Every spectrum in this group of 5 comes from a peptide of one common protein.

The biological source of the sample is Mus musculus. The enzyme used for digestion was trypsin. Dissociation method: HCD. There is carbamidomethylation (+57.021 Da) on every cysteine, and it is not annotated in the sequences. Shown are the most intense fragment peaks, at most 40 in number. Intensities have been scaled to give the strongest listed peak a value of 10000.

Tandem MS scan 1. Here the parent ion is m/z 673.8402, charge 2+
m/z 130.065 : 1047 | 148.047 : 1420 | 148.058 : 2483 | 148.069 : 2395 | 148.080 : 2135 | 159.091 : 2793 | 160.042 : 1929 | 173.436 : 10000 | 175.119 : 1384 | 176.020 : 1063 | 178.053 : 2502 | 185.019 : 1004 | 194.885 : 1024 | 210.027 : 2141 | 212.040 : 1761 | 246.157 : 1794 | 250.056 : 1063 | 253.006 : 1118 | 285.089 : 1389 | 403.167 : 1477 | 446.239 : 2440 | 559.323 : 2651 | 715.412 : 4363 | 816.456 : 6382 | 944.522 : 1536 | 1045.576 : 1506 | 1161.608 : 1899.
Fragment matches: 175.12 y1; 246.16 y2; 446.24 y4; 559.32 y5; 715.41 y7; 816.46 y8; 944.52 y9; 1045.58 y10; 403.17 b3; 159.09 immonium W
Best candidate: WDTQTGVIAEAR (99%)

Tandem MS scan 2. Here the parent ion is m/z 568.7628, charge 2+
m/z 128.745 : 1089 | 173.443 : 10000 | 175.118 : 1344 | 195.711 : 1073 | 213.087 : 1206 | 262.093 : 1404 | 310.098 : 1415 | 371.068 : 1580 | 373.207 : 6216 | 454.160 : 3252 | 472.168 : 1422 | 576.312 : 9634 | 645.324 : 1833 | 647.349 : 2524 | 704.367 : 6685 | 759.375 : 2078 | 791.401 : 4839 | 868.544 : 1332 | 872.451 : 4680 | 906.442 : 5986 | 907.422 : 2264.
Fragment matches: 175.12 y1; 576.31 y6; 647.35 y7; 704.37 y8; 791.40 y9; 906.44 y10; 213.09 b2-H2O; 472.17 b5-H2O
Best candidate: ETDSGAGTGVSR (99%)

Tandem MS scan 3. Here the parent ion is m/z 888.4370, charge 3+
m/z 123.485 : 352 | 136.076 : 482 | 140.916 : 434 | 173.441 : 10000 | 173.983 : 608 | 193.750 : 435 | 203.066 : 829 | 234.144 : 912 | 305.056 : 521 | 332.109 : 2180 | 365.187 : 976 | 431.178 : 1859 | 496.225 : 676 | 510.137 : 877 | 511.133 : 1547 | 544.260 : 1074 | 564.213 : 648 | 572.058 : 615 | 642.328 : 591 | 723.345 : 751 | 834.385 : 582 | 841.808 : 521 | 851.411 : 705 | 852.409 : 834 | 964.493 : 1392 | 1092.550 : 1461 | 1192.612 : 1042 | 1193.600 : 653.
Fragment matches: 234.14 y2; 365.19 y3; 496.23 y4; 723.35 y6; 851.41 y7; 964.49 y8; 1092.55 y9; 203.07 b2; 332.11 b3; 431.18 b4; 544.26 b5; 834.39 y7-NH3
Best candidate: SDEVLVETLEDNQVQLQNLMMSK (99%)

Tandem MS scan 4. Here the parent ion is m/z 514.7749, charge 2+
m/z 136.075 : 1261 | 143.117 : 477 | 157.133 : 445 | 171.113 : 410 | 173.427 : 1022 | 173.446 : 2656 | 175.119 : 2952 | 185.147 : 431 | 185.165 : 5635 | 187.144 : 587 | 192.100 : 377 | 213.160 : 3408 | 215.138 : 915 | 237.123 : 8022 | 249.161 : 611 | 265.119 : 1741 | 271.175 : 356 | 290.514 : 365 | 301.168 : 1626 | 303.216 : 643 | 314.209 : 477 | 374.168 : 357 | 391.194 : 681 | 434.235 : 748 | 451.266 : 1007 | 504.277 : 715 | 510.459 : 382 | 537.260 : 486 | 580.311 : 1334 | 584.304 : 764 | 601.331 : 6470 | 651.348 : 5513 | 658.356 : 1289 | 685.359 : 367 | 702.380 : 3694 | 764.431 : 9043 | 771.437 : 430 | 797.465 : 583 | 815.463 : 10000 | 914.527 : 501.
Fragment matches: 175.12 y1; 451.27 y3; 580.31 y4; 651.35 y5; 764.43 y6; 265.12 b2; 271.18 y2-NH3; 237.12 a2; 136.08 immonium Y
Best candidate: TYLAEYIR (99%)
Looks chimeric with: LVITPLTDR (2+, m/z 514.31): 213.16 b2; 391.19 y3; 504.28 y4; 601.33 y5; 702.38 y6; 815.46 y7; 914.53 y8

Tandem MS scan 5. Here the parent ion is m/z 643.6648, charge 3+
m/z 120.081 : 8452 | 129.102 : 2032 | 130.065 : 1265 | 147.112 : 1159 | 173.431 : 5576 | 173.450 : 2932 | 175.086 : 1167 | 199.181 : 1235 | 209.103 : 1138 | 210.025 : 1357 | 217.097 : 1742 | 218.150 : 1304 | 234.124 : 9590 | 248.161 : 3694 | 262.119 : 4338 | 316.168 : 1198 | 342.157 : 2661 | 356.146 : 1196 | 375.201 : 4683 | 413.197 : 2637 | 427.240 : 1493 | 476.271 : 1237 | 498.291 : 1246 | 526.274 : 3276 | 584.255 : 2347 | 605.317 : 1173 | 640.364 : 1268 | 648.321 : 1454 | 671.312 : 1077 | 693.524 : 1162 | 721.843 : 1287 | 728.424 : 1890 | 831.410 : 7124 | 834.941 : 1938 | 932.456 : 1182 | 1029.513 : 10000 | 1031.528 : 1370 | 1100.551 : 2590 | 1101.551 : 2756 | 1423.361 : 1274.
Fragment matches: 147.11 y1; 248.16 y2; 476.27 y4; 605.32 y5; 831.41 y7; 932.46 y8; 1029.51 y9; 1100.55 y10; 262.12 b2; 375.20 b3; 129.10 y1-H2O; 234.12 a2; 209.10 int HA; 342.16 int FGH; 356.15 int PEE; 584.26 int PEELD; 120.08 immonium F; 1101.55 y10 13C
Best candidate: NFLIFGHAPTPEELDTK (99%)

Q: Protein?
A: Dynein axonemal heavy chain 17 (Dnah17, Q69Z23).